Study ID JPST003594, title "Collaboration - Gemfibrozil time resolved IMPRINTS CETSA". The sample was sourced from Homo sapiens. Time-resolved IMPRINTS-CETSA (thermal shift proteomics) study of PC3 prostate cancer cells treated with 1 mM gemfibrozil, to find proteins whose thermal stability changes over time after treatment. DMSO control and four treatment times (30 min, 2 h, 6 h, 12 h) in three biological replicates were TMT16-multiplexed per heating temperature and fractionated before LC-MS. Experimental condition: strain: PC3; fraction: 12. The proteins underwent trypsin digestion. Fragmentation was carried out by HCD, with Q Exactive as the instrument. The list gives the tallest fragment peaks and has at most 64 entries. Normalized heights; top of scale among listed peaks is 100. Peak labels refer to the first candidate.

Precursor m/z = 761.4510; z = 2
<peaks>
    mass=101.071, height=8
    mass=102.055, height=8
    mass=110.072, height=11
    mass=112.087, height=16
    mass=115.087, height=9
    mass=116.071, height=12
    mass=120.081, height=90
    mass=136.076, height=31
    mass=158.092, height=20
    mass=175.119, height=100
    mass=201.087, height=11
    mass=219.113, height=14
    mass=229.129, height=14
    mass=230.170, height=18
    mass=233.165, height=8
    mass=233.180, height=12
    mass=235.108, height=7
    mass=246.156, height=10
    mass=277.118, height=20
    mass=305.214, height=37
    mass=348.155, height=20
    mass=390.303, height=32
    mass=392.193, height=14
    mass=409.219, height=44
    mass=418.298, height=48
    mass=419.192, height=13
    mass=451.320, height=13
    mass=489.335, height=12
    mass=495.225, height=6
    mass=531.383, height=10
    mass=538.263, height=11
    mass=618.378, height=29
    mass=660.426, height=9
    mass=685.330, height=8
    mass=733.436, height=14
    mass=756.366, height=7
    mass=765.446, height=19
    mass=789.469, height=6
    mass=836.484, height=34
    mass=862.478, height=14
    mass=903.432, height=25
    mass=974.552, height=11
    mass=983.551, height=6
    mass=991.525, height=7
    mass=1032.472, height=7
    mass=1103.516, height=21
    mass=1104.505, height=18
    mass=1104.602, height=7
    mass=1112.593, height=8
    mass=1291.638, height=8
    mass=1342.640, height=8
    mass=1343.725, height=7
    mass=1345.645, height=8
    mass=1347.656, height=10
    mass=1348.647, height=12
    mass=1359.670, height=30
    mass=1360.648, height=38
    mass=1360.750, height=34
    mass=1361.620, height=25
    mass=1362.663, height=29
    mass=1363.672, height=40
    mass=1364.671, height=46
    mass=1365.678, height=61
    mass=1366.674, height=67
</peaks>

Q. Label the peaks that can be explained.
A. y1 (175.119), immonium F (120.081), b1 (418.298), intact tag (305.214), a1 (390.303), y1-17 (158.092), immonium R-17 (112.087), y7 (862.478), y6 (733.436), b6 (974.552), b2 (531.383), b3 (660.426), immonium E (102.055), immonium Q (101.071), y9 (1104.602), y8 (991.525), b4 (789.469)

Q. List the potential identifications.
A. [TMTpro]-LLEEQGIFLR
Confidence: near certain, 99%
Probably mixed in: [TMTpro]-IAEFAFEYAR, 2+, precursor 760.91. Ions: y2 (246.156), y3 (409.219), b2 (489.335), y4 (538.263), b3 (618.378), y5 (685.330), y6 (756.366), b4 (765.446), b5 (836.484), y7 (903.432), b6 (983.551), y8 (1032.472), y9 (1103.516), b7 (1112.593)